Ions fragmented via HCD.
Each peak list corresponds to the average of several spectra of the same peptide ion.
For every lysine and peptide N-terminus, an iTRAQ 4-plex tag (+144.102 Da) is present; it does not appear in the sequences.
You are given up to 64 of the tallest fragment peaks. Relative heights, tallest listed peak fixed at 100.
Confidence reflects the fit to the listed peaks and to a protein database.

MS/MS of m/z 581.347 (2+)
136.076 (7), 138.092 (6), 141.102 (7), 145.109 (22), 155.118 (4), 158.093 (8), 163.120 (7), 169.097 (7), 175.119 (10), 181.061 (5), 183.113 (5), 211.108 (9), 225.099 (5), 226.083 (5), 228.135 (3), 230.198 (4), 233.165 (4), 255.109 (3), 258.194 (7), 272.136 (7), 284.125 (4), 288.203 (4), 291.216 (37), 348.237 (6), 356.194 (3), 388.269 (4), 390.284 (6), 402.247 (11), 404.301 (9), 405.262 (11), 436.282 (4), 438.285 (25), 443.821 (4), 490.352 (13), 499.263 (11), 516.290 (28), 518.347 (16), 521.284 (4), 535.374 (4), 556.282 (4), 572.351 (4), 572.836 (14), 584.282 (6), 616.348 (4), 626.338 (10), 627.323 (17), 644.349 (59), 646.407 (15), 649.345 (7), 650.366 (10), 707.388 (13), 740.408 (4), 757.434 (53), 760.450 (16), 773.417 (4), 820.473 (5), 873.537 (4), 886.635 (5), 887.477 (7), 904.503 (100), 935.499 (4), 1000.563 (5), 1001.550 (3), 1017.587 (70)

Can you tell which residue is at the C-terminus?
Residue: arginine (R).

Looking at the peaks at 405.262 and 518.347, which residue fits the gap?
gap=113.085; residue=leucine or isoleucine (L/I); residue mass=113.084

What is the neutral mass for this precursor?
Take the m/z, subtract 1.00728, multiply what remains by 2, and you get 1160.679 Da.

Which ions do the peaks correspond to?
175.119: y1
402.247: y3
516.290: y4
644.349: y5
757.434: y6
904.503: y7
258.194: b1
405.262: b2
518.347: b3
646.407: b4
760.450: b5
873.537: b6
158.093: y1-NH3
272.136: y2-NH3
499.263: y4-NH3
627.323: y5-NH3
740.408: y6-NH3
887.477: y7-NH3
230.198: a1
490.352: a3
572.836: parent-NH3++
228.135: internal NI
356.194: internal IQN
145.109: tag ion

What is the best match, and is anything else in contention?
* LFIQNINR | 99%